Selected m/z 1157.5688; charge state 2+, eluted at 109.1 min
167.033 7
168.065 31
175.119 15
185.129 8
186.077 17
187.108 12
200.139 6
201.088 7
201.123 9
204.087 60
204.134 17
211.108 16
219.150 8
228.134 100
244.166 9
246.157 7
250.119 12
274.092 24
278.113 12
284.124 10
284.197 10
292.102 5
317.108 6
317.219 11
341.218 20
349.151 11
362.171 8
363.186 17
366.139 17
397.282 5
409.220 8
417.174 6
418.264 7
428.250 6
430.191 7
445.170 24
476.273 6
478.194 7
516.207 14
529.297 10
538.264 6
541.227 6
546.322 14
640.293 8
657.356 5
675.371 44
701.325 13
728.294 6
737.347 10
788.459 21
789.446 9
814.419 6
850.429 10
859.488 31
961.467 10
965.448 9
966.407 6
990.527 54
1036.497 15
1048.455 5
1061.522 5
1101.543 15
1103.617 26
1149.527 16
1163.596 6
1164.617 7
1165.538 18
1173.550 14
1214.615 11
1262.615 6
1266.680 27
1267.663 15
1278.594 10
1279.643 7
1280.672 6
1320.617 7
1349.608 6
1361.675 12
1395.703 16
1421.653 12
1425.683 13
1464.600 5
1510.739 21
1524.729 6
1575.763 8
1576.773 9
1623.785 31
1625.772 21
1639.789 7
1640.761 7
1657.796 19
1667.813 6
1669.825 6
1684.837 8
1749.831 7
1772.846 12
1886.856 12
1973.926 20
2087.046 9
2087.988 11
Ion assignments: nothing assigned
First choice: no peptide assigned
Precursor neutral mass: 2313.123 Da

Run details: Sample organism: Homo sapiens. Sample details: material: wound fluid; clinical group: fingertip amputation wound; treatment: silicone finger cap. Digestion was done with trypsin. Instrument = Q Exactive HF.